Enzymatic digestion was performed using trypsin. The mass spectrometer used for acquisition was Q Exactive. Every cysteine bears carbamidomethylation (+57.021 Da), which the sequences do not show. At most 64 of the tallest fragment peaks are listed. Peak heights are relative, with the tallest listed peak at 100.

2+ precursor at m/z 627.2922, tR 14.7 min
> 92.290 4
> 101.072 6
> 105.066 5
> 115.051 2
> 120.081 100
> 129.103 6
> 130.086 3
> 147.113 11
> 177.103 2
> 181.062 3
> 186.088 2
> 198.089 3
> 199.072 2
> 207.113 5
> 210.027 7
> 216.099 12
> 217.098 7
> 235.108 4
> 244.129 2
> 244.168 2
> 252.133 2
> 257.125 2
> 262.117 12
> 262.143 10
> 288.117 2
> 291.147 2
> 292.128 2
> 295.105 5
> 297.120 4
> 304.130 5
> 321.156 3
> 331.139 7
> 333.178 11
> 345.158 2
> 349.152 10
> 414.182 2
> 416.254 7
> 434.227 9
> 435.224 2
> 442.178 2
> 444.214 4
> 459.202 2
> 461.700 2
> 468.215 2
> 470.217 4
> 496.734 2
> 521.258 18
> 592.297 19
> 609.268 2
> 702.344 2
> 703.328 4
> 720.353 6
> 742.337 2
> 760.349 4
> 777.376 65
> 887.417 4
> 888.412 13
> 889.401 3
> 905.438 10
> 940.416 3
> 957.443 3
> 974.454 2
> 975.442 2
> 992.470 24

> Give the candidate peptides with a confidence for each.
* GGFSQGQASTADK (99%)

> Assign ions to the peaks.
120.081	Imm-F
777.376	y8+
992.470	y10+
592.297	y6+
521.258	y5+
888.412	y9-NH3+
216.099	internal SQ
262.117	b3+
147.113	y1+
333.178	y3+
905.438	y9+
349.152	b4+
262.143	y2+
434.227	y4+
331.139	b4-H2O+
217.098	internal FS-H2O
101.072	Imm-Q
720.353	y7+
129.103	y1-H2O+
207.113	internal FS-CO
444.214	y9-H2O++
235.108	internal FS
703.328	y7-NH3+
760.349	y8-NH3+
887.417	y9-H2O+
321.156	a4+
198.089	internal SQ-H2O
130.086	y1-NH3+
974.454	y10-H2O+
975.442	y10-NH3+
496.734	y10++
459.202	b5-H2O+
115.051	b2+
186.088	internal QG
244.129	y2-H2O+
257.125	internal GQA
292.128	internal GFS
702.344	y7-H2O+

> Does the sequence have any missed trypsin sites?
No missed sites.

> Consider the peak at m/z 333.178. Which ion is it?
For m/z 333.178, the assignment is y3+: the last 3 residues (ADK), charge 1+.

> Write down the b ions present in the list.
b2, b3 and b4.

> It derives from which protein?
Uncharacterized protein (FUG_LOCUS103817, A0A2H3FID8, Gibberella zeae), residues 250 to 262.